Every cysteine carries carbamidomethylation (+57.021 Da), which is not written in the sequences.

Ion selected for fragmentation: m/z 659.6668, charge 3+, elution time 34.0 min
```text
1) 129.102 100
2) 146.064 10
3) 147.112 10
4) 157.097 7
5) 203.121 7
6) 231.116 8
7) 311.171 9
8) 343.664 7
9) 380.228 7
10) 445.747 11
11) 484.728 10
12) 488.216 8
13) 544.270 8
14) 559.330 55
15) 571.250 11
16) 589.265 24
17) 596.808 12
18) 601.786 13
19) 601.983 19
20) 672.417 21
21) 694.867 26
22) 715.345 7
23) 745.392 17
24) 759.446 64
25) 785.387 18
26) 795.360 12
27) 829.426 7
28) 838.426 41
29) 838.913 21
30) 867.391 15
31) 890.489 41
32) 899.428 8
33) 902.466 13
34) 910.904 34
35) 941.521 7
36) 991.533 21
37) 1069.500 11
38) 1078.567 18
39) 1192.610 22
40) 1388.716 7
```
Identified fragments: 147.112 is y1 +K, 559.330 is y5, 672.417 is y6 +I, 759.446 is y7 +S, 380.228 is y7^2, 890.489 is y8 +M, 445.747 is y8^2, 991.533 is y9 +T, 1078.567 is y10 +S, 1192.610 is y11 +N, 596.808 is y11^2, 694.867 is y13^2 +PV, 745.392 is y14^2 +T, 838.426 is y16^2 +GE, 902.466 is y17^2 +K, 601.983 is y17^3, 488.216 is b4, 589.265 is b5 +T, 343.664 is b6^2 +P, 785.387 is b7 +V, 899.428 is b8 +N, 129.102 is y1-H2O, 829.426 is y16-H2O^2, 571.250 is b5-H2O, 484.728 is b9-H2O^2, 1069.500 is b10-H2O, 146.064 is a1, 311.171 is internal PVN
Best candidate: [Acetyl]-MKGETPVNSTMSIGQARK
Est. probability: 0.99
Alternative assignments: n/a
Chemical formula: C81H141N25O28S2
Precursor mass error: -1.7 ppm
Bond coverage: 13 of 17
Source protein: Guanine nucleotide-binding protein G(I)/G(S)/G(O) subunit gamma-3 (GNG3, P63215)
Location: 1-18
Species: Homo sapiens

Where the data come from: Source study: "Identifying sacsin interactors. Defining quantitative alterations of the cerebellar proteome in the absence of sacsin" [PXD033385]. The study's record names Homo sapiens and Mus musculus. Recorded for this sample: strain: C57BL/6; material: cerebellum; genotype: wild type; extract: whole tissue lysate (8 M urea); method: Orbitrap Exploris 480. Protease: trypsin. Fragment ions were generated by HCD.